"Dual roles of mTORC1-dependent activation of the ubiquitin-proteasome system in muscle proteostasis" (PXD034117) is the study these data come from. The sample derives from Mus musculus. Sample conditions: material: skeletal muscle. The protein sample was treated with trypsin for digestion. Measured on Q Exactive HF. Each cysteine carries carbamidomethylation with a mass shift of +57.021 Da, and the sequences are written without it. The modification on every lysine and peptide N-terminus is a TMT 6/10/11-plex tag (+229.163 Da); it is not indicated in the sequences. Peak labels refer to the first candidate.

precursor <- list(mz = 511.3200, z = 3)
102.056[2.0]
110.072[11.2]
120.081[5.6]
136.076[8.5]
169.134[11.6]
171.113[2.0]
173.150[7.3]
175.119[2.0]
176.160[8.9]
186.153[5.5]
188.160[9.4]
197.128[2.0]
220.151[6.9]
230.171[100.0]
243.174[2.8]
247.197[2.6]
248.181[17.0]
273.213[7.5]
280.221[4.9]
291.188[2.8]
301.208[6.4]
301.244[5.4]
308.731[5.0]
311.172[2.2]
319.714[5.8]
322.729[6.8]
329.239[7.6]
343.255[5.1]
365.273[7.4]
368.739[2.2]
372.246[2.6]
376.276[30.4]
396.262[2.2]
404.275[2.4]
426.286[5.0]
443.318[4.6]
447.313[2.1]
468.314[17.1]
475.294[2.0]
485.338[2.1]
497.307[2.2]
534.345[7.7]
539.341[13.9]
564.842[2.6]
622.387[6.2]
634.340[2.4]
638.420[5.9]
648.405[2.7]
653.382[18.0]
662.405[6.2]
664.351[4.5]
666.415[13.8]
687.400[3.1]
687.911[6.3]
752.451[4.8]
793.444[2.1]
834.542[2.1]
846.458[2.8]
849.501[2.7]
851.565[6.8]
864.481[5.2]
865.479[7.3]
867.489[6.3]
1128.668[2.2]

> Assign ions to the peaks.
136.076: imm(Y), 230.171: whole tag, 243.174: b2 2+, 301.244: a1, 311.172: int PVN, 329.239: b1, 376.276: y1, 468.314: b2-NH3, 485.338: b2, 497.307: b7 2+, 539.341: y2, 653.382: y3, 666.415: b4-NH3, 752.451: y4, 849.501: y5

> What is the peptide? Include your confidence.
VRPTPVNYK, 0.99

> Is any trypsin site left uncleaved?
None.

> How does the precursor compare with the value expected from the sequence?
The calculated m/z comes out at 511.3169, for an error of +6.1 ppm.